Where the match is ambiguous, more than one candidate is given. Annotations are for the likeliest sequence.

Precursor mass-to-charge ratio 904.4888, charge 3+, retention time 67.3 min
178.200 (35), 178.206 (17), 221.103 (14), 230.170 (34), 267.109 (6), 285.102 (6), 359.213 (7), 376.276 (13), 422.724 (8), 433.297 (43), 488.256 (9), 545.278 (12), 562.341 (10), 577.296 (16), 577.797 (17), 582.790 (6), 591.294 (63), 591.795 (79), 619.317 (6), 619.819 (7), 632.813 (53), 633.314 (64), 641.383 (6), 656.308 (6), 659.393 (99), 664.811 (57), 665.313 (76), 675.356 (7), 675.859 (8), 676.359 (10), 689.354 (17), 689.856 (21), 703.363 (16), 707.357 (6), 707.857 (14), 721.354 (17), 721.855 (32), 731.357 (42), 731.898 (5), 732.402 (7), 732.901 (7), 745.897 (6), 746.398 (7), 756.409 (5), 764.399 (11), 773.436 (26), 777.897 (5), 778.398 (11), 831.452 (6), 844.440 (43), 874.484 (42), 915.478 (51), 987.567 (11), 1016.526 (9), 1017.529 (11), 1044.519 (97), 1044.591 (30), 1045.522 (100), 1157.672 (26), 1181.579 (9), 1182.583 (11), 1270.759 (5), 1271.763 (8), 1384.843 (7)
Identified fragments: 1045.522 [b7 isotope], 659.393 [y4], 1044.519 [b7], 591.795 [b8++ isotope], 665.313 [b9++ isotope], 591.294 [b8++], 664.811 [b9++], 915.478 [b6], 433.297 [y2], 844.440 [b5], 731.357 [b4], 874.484 [y6], 230.170 [whole tag], 1044.591 [y8], 773.436 [y5], 1157.672 [y9], 721.354 [b10++], 703.363 [a4], 376.276 [y1], 545.278 [b3], 1182.583 [b8 isotope], 1017.529 [a7 isotope], 987.567 [y7], 562.341 [y3], 1016.526 [a7], 488.256 [b2], 1181.579 [b8], 1271.763 [y10 isotope], 359.213 [b1], 641.383 [y4-H2O], 285.102 [HM[+15.9949] internal], 267.109 [EH internal], 756.409 [y5-NH3], 1270.759 [y10], 777.897 [b11++]
Match: [+229.1629]-EEGWLAEHM[+15.9949]LILGITNPEGK[+229.1629] (prob. 0.99)
Mods: a TMT 6/10/11-plex tag on the N-terminus, oxidation on M9 and a TMT 6/10/11-plex tag on K20
Formula: C116[13C]8H197N27[15N]2O36S
Intensity explained: 72%
Cleavages seen: 19 of 19
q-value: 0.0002
Source protein: Phosphoenolpyruvate carboxykinase, cytosolic [GTP] (Pck1, Q9Z2V4)
Precursor neutral mass: 2710.445 Da
Order not fixed by the main ion series: none

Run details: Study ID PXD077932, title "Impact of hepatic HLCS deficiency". The biological material was derived from Mus musculus. Sample conditions: run type: fraction series; material: liver; genotype: Hlcs floxed; time: 24 h fasted; tmt mix: eGFP-injected control and iCre-injected Hlcs liver knockout; fraction: 4. The proteins had been digested by trypsin. The measurements used Orbitrap Fusion Lumos as the mass spectrometer and HCD for fragmentation.